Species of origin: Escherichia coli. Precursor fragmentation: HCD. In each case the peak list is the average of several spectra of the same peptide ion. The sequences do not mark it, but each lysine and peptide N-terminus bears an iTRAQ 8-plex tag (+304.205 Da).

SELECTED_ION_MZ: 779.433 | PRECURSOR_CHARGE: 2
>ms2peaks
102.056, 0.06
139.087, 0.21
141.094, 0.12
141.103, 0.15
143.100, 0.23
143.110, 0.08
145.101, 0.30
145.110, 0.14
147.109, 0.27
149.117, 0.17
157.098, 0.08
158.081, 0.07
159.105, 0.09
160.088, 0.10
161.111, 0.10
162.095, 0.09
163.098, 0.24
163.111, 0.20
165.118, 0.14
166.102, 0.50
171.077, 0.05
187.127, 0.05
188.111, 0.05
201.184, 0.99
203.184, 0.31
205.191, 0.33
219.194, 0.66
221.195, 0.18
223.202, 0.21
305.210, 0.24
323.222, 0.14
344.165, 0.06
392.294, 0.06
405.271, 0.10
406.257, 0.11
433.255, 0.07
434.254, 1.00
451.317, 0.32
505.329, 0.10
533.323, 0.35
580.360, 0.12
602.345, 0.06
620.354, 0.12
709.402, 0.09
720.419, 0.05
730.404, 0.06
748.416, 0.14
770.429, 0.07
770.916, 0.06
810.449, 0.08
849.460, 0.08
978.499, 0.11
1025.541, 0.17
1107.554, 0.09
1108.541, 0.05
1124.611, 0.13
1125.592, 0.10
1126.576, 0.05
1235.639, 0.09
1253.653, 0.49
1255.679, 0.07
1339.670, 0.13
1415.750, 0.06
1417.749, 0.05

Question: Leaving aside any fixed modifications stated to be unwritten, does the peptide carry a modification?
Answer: No reportable modification.

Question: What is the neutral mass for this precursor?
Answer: 1556.851 Da; that is (m/z − 1.00728) times 2.

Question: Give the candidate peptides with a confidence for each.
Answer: {"EVSQTEEK": "confident, 99%"}

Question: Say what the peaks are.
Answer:
- 102.06: Imm-E
- 305.21: tag ion
- 406.26: a1
- 434.25: b1
- 451.32: y1
- 505.33: a2
- 533.32: b2
- 580.36: y2
- 602.35: b3-18
- 620.35: b3
- 709.40: y3
- 720.42: a4
- 730.40: b4-18
- 748.42: b4
- 770.43: precursor-18^2
- 770.92: precursor-17^2
- 810.45: y4
- 849.46: b5
- 978.50: b6
- 1025.54: y6
- 1107.55: b7
- 1108.54: b7 isotope
- 1124.61: y7

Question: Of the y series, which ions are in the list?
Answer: y1, y2, y3, y4, y6 and y7.

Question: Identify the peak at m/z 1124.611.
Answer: Ion: y7. m/z: 1124.611. Corresponds to the last 7 residues (VSQTEEK), charge 1+.

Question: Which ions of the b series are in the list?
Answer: b1, b2, b3, b4, b5, b6 and b7.